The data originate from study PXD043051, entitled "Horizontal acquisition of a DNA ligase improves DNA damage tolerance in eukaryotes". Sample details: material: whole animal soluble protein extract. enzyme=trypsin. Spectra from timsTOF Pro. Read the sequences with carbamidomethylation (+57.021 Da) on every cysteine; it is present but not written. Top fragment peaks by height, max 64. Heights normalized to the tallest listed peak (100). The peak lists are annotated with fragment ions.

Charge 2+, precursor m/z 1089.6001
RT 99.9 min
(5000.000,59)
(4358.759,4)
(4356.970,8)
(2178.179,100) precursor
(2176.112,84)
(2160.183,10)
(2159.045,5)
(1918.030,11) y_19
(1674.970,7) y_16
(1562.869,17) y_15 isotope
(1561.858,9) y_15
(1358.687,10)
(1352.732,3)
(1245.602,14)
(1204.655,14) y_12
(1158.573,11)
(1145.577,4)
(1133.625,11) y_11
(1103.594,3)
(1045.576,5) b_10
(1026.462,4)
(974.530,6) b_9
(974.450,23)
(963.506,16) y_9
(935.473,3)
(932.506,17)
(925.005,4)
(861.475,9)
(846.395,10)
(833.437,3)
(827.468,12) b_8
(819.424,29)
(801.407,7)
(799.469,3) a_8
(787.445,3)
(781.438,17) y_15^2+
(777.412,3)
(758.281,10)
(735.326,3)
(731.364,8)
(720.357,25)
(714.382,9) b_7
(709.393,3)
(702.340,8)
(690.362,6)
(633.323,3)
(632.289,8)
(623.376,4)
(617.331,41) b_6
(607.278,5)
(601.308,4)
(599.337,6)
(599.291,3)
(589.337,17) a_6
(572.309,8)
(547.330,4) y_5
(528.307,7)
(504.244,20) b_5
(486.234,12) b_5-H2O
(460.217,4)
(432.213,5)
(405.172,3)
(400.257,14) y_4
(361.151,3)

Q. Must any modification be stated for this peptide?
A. None to report.

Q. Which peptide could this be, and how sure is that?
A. FLAGDLPLFAGITSDLFPGVK (99%)

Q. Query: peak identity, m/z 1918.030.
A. The ion y_19 gives the peak at m/z 1918.030; it corresponds to the last 19 residues (AGDLPLFAGITSDLFPGVK), charge 1+.

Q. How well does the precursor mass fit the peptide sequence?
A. m/z calculated: 1089.5959. Resulting error: +3.9 ppm.

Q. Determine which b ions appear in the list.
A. b5, b6, b7, b8, b9 and b10.

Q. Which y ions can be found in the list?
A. y4, y5, y9, y11, y12, y15, y16 and y19.